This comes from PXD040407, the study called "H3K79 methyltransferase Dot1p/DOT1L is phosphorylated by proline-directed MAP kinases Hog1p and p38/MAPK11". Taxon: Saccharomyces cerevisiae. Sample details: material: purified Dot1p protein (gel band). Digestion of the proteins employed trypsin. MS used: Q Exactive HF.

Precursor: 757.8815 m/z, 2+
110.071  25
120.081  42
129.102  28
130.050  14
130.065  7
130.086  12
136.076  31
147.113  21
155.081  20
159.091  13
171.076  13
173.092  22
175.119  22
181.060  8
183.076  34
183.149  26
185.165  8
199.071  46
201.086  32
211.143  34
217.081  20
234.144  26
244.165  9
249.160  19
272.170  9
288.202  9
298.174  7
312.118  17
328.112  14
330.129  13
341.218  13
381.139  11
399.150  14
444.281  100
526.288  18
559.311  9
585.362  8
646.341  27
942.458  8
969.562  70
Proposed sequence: EAESEPLISDPLSK
Confidence: firm
Competing matches: none found
Calculated monoisotopic mass: 1513.7512 Da | Mass error: -1.8 ppm | Bond coverage: 8 of 13 | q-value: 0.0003 | Taxon: Saccharomyces cerevisiae
Peak labels:
110.071  25 <unassigned>
120.081  42 <unassigned>
129.102  28 <y1-H2O>
130.050  14 <unassigned>
130.065  7 <unassigned>
130.086  12 <y1-NH3>
136.076  31 <unassigned>
147.113  21 <y1>
155.081  20 <unassigned>
159.091  13 <unassigned>
171.076  13 <unassigned>
173.092  22 <a2>
175.119  22 <unassigned>
181.060  8 <unassigned>
183.076  34 <b2-H2O>
183.149  26 <int(PL-CO)>
185.165  8 <unassigned>
199.071  46 <int(ES-H2O)>
201.086  32 <b2>
211.143  34 <int(PL)>
217.081  20 <int(ES)>
234.144  26 <y2>
244.165  9 <unassigned>
249.160  19 <unassigned>
272.170  9 <unassigned>
288.202  9 <unassigned>
298.174  7 <int(PLS)>
312.118  17 <b3-H2O>
328.112  14 <unassigned>
330.129  13 <b3>
341.218  13 <unassigned>
381.139  11 <unassigned>
399.150  14 <b4-H2O>
444.281  100 <y4>
526.288  18 <int(PLISD)>
559.311  9 <y5>
585.362  8 <unassigned>
646.341  27 <y6>
942.458  8 <unassigned>
969.562  70 <y9>